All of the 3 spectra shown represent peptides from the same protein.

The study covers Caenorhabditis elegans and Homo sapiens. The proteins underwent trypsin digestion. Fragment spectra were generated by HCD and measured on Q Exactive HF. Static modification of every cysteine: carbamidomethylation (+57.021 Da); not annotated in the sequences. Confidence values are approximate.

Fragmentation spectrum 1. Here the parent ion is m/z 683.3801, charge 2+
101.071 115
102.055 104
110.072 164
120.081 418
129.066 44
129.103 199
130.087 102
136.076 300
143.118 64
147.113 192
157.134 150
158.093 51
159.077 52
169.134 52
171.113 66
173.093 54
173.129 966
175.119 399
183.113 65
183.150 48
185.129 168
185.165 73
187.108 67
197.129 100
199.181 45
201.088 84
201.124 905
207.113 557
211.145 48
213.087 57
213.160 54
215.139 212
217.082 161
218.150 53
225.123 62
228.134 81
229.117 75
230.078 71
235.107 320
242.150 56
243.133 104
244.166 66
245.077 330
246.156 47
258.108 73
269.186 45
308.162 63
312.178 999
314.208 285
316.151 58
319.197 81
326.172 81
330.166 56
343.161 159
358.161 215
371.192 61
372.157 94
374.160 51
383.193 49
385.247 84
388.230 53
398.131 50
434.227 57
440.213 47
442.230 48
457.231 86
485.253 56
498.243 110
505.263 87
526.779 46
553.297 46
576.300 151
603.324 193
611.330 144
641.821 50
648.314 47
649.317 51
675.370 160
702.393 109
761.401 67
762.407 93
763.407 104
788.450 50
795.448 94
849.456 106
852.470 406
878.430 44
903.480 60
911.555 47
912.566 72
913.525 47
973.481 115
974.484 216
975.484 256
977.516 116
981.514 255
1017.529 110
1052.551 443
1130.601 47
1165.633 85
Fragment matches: 102.06 (imm E), 110.07 (imm H), 158.09 (y1-NH3+), 173.13 (a2+), 175.12 (y1+), 183.11 (b2-H2O+), 201.12 (b2+), 242.15 (int GLA), 258.11 (int AEG), 312.18 (y2+), 314.21 (b3+), 371.19 (int IAEG), 385.25 (b4+), 498.24 (y4+), 526.78 (y10++), 553.30 (b6-H2O+), 611.33 (y5+), 795.45 (y7+), 852.47 (y8+), 981.51 (y9+), 1052.55 (y10+), 1165.63 (y11+)
Possible identities:
  SLIAEGLALADHR [0.99]
Probably mixed in: SFINDIVAADTAK, charge 2, m/z 682.86; its peaks: 147.11 (y1+), 218.15 (y2+), 235.11 (b2+), 319.20 (y3+), 434.23 (y4+), 505.26 (y5+), 576.30 (y6+), 675.37 (y7+), 788.45 (y8+), 903.48 (y9+), 1017.53 (y10+), 1130.60 (y11+)

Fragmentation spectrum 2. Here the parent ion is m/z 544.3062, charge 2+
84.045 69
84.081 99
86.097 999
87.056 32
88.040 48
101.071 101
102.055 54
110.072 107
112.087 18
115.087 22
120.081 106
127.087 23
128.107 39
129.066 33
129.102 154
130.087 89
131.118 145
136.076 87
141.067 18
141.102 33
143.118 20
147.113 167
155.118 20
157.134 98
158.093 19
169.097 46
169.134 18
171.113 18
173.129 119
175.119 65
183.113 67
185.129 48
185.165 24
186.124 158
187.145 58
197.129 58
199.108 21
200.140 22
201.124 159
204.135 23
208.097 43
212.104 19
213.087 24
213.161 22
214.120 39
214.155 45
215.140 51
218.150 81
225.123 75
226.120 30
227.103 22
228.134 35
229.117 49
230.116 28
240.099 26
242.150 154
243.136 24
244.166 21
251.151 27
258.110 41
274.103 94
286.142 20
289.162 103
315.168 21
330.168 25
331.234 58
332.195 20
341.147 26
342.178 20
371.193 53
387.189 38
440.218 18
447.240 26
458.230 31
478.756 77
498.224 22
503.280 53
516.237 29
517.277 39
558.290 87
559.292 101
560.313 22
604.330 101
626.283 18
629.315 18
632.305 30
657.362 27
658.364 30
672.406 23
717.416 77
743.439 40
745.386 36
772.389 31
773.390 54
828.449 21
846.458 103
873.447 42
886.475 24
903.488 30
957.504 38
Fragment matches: 84.05 (imm E-H2O), 84.08 (imm K-NH3), 86.10 (imm L/I), 88.04 (imm D), 101.07 (imm Q), 102.06 (imm E), 129.10 (y1-H2O+), 130.09 (y1-NH3+), 147.11 (y1+), 200.14 (y2-H2O+), 201.12 (y2-NH3+), 214.16 (a2+), 218.15 (y2+), 225.12 (b2-NH3+), 242.15 (b2+), 274.10 (int TGD), 286.14 (int GDL), 331.23 (y3+), 371.19 (b3+), 387.19 (int ITGD), 478.76 (y9-H2O++), 503.28 (y5+), 604.33 (y6+), 717.42 (y7+), 828.45 (y8-H2O+), 846.46 (y8+)
Possible identities:
  IQEITGDLAK [0.99]

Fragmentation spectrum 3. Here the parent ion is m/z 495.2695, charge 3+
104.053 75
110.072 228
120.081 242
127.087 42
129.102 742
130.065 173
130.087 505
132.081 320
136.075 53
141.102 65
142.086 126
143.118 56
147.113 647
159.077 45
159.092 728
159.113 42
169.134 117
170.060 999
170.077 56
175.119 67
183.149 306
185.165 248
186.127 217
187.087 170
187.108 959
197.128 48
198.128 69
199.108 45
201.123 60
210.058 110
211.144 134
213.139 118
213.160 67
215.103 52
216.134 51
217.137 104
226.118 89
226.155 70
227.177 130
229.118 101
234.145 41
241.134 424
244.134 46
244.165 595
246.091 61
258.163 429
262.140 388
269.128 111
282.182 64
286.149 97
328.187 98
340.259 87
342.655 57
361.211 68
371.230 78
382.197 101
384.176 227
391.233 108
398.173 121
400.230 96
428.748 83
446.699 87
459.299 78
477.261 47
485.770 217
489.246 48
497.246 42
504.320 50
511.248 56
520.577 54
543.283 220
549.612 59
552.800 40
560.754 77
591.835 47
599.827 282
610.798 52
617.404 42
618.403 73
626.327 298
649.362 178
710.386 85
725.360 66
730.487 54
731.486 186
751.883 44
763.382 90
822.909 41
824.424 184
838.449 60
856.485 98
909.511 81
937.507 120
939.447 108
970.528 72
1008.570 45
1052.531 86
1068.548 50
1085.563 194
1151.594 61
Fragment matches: 129.10 (y1-H2O+), 130.09 (y1-NH3+), 147.11 (y1+), 159.09 (imm W), 258.16 (a2+), 262.14 (y2+), 328.19 (int VID), 361.21 (y3+), 428.75 (y7++), 477.26 (y8-NH3++), 485.77 (y8++), 497.25 (b8-NH3++), 543.28 (y9++), 599.83 (y10++), 649.36 (y11++), 710.39 (int PRELVD), 725.36 (b6+), 856.49 (y7+), 970.53 (y8+), 1068.55 (y9-NH3+), 1085.56 (y9+)
Possible identities:
  WVIDNPRELVDK [0.99]
Probably mixed in: PLAVDLLHPEPQR, charge 3, m/z 495.61; its peaks: 175.12 (y1+), 211.14 (b2+), 282.18 (b3+), 400.23 (y3+), 626.33 (y5+), 763.38 (y6+)

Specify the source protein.
Staphylococcal nuclease domain-containing protein 1 (tsn-1, Q19328, Caenorhabditis elegans).

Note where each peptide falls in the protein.
WVIDNPRELVDK (178-189), IQEITGDLAK (503-512), SLIAEGLALADHR (865-877).

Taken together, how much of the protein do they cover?
Coverage = 35/914 residues = 4%.